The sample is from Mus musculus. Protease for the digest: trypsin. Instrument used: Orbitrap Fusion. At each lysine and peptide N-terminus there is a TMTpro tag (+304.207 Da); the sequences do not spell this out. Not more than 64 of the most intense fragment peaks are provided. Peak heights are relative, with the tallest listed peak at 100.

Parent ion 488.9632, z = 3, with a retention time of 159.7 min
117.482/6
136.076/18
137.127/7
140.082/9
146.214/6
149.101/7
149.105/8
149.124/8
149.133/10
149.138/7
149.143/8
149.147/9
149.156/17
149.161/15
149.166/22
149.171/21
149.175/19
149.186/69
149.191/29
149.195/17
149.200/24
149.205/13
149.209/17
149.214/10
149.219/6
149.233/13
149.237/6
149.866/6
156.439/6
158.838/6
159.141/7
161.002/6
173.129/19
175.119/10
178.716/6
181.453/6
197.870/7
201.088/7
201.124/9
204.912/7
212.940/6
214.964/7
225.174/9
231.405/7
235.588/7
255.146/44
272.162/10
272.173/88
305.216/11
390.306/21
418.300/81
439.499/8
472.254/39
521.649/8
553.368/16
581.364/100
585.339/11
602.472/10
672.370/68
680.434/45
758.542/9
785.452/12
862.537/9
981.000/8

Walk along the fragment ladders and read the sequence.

Precursor: m/z 488.9632; charge: 3+; neutral mass: 1463.868 Da.

y ions in order from the C-terminus, measured from water plus a proton (19.018):
y1 175.119: +156.101 = R
y2 272.173: +97.054 = P
y4 472.254: +200.081 = a gap that may be A + E, or C + P (this step gives no order)
y5 585.339: +113.085 = L/I
y6 672.370: +87.031 = S
y7 785.452: +113.082 = L/I
Interval from the last y ion to the full peptide (MH+): 679.42 = an open gap

b ladder as read from the N-terminus, with a proton (1.007) as the base:
b1 418.300: +417.293 = L/I with the terminal +304.21
b2 581.364: +163.064 = Y
b3 680.434: +99.070 = V

The steps fix LYVLSL{200.081}PR, where a mass stands for residues that they leave open. Any L could be I.

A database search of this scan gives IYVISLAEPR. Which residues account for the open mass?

AE accounts for the 200.081 gap (calc. 200.080).
Its calculated mass is 1463.867 Da, and the precursor gives 1463.868.

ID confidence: confident
Annotation: 136.076 -> Imm-Y | 173.129 -> IS-CO internal | 175.119 -> y1 | 201.088 -> AE internal | 201.124 -> IS internal | 255.146 -> y2-NH3 | 272.162 -> SLA internal | 272.173 -> y2 | 305.216 -> cleaved tag | 390.306 -> a1 | 418.300 -> b1 | 472.254 -> y4 | 553.368 -> a2 | 581.364 -> b2 | 585.339 -> y5 | 672.370 -> y6 | 680.434 -> b3 | 785.452 -> y7 | 862.537 -> b5-H2O